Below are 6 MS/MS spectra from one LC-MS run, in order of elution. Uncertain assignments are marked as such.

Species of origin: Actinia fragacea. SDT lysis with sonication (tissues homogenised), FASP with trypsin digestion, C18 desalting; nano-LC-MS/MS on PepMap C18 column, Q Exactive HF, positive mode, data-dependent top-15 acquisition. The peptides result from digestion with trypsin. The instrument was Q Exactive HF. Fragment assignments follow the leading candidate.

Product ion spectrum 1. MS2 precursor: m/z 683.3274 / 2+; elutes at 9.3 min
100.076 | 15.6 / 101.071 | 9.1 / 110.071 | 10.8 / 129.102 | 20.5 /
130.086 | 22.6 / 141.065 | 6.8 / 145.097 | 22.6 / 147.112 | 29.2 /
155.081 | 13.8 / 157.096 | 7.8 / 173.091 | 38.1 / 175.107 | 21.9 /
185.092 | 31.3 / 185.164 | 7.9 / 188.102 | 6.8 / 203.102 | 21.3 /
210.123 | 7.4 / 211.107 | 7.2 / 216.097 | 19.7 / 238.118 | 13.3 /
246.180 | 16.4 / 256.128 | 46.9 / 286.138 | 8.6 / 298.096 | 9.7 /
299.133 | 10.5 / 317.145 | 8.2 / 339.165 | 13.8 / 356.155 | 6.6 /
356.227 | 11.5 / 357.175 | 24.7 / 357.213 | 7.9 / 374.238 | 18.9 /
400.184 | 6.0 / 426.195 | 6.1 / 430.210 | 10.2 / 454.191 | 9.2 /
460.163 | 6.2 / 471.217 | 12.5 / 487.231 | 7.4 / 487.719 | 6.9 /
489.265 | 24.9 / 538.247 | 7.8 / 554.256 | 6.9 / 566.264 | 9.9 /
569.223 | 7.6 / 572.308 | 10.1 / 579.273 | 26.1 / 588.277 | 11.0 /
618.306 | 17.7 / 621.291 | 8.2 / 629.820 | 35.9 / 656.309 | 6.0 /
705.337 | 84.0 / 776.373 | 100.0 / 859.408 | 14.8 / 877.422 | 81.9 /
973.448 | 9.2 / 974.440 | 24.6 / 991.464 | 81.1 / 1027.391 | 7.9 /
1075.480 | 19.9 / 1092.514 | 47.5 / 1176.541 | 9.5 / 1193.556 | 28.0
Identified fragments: none
Best candidate: no confident match

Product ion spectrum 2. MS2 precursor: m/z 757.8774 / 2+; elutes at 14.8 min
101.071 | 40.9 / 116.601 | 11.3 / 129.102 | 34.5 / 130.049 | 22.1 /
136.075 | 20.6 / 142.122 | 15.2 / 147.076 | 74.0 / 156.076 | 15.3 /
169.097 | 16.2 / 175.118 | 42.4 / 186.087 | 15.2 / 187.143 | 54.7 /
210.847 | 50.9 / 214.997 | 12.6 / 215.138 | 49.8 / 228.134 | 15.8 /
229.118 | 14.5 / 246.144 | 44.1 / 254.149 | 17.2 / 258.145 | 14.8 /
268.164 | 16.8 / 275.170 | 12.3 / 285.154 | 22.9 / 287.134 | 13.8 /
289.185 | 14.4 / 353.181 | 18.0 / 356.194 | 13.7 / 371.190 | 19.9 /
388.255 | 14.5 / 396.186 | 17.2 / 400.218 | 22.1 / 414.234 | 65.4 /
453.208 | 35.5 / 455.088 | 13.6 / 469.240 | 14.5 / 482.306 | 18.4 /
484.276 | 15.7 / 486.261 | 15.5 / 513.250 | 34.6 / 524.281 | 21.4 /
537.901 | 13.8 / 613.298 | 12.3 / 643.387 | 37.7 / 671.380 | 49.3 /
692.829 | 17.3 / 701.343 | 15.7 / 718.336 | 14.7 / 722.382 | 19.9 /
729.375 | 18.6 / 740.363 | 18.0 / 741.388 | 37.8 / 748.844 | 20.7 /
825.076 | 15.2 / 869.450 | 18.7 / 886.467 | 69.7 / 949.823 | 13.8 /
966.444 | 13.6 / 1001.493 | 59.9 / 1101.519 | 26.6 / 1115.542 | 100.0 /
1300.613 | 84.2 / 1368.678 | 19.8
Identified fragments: none
Best candidate: no confident match

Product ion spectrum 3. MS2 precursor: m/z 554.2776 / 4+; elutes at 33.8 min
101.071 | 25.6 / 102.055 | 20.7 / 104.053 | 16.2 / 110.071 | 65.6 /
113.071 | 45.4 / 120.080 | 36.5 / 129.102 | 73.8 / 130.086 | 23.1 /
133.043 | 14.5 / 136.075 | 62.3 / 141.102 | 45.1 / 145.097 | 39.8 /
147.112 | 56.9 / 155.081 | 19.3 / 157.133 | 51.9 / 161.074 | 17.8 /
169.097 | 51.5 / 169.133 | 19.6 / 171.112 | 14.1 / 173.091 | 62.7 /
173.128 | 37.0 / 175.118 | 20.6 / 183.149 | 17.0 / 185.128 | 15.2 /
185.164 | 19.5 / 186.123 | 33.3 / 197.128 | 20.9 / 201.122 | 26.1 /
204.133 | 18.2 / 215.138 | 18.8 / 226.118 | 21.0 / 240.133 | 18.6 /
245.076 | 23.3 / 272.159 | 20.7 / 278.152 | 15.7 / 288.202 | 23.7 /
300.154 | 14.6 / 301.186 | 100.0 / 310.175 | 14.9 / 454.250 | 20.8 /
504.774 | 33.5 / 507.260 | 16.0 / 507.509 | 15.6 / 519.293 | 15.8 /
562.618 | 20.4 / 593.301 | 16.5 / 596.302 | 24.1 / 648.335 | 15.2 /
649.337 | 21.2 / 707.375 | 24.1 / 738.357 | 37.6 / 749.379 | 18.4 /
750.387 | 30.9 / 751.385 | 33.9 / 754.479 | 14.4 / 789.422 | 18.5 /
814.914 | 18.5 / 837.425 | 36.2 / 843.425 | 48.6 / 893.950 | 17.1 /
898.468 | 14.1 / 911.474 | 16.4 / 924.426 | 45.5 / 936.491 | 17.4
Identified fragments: none
Best candidate: not identified

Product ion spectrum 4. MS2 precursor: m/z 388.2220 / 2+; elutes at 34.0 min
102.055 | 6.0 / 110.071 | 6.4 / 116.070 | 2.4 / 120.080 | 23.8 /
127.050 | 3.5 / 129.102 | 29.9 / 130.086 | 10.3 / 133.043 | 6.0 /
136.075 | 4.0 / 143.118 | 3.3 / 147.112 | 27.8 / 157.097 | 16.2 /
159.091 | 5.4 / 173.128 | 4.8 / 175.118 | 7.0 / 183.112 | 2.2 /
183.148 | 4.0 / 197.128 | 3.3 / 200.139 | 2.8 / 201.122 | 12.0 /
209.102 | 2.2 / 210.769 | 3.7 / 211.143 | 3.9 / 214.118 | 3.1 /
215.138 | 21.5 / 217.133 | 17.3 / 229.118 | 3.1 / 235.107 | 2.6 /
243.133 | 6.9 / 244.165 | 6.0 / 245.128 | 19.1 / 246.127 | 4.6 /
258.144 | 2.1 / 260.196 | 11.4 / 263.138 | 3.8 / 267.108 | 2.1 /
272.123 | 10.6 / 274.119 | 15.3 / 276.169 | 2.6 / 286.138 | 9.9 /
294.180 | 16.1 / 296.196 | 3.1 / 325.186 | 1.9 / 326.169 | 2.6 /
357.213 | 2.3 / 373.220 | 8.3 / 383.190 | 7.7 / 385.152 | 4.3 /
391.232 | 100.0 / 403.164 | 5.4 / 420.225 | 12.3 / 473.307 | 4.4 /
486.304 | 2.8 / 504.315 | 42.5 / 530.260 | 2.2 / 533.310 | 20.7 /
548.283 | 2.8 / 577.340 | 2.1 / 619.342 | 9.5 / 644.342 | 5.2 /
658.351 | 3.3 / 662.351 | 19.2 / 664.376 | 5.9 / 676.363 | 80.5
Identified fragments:
y(1) +K	147.112
y(2) +F	294.180
y(3) +P	391.232
y(4) +L	504.315
y(5) +D	619.342
y(6) +G	676.363
b(2) +VG	157.097
b(3) +D	272.123
y(1)-NH3	130.086
y(2)-H2O	276.169
y(3)-H2O	373.220
y(4)-H2O	486.304
y(6)-H2O	658.351
a(2)	129.102
int. LP-CO	183.148
int. DL-CO	201.122
int. LP	211.143
int. PF-CO	217.133
int. DL	229.118
int. PF	245.128
int. GDL	286.138
int. DLP	326.169
int. GDLP	383.190
immonium F	120.080
Best candidate: VGDLPFK, 0.98

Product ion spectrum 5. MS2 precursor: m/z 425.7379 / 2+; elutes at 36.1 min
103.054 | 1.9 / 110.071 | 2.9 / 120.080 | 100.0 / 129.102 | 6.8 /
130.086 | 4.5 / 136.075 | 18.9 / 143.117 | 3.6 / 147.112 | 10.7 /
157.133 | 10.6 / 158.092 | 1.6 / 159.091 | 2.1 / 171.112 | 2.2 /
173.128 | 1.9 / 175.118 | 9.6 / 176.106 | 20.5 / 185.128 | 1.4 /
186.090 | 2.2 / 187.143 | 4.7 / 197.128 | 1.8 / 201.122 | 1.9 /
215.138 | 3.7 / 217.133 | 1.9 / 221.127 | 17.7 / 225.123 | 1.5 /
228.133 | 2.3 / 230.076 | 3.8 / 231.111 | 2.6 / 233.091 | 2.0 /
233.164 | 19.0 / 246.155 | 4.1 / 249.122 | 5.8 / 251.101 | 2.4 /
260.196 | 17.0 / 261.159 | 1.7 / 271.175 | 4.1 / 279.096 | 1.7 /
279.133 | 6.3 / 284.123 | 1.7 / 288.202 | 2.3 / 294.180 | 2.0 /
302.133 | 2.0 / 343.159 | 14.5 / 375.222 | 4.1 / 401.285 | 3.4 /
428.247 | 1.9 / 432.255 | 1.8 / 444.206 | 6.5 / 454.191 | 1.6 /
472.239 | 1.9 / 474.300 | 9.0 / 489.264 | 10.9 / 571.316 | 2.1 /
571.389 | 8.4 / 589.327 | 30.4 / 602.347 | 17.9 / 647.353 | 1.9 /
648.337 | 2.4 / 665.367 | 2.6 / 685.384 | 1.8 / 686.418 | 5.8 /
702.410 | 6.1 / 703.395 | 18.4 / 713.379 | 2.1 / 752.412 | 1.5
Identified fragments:
y(1) +K	147.112
y(2) +I	260.196
y(3) +D	375.222
y(4) +N	489.264
y(5) +I	602.347
y(6) +T	703.395
b(2) +FT	249.122
y(1)-H2O	129.102
y(1)-NH3	130.086
y(4)-NH3	472.239
y(6)-H2O	685.384
b(2)-H2O	231.111
a(2)	221.127
int. TI-CO	187.143
int. TI-H2O	197.128
int. TI	215.138
int. IN	228.133
int. ND	230.076
int. IND	343.159
int. TIND	444.206
immonium F	120.080
Best candidate: FTINDIK, 0.95

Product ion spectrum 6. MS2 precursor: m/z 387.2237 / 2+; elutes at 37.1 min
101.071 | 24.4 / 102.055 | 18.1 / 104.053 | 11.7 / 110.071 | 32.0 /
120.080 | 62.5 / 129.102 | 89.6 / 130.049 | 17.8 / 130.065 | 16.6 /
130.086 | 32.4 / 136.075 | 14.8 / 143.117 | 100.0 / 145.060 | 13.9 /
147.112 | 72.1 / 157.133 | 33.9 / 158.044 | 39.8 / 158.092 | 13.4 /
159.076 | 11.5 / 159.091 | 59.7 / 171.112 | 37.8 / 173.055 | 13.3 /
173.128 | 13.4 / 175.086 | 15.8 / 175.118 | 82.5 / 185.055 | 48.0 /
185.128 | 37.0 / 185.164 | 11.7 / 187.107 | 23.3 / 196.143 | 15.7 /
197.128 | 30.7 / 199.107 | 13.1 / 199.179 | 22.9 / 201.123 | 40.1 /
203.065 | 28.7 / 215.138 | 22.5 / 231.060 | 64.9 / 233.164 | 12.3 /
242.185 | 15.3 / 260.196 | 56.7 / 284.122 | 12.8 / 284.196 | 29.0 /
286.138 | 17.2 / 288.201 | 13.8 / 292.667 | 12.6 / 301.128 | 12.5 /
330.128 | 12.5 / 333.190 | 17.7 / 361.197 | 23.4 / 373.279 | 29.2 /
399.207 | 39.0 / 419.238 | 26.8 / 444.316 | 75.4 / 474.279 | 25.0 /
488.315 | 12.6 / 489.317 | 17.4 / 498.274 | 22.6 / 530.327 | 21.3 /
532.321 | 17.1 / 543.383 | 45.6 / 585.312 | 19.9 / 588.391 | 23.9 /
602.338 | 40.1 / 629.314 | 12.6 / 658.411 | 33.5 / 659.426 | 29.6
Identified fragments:
y(1) +K	147.112
y(2) +I	260.196
y(3) +I	373.279
y(5) +AV	543.383
y(6) +D	658.411
b(2) +DD	231.060
y(1)-H2O	129.102
y(1)-NH3	130.086
y(2)-H2O	242.185
a(2)	203.065
Best candidate: DDAVIIK, 0.65 or SDTPILK, 0.10
The fragments do not clearly separate these candidates.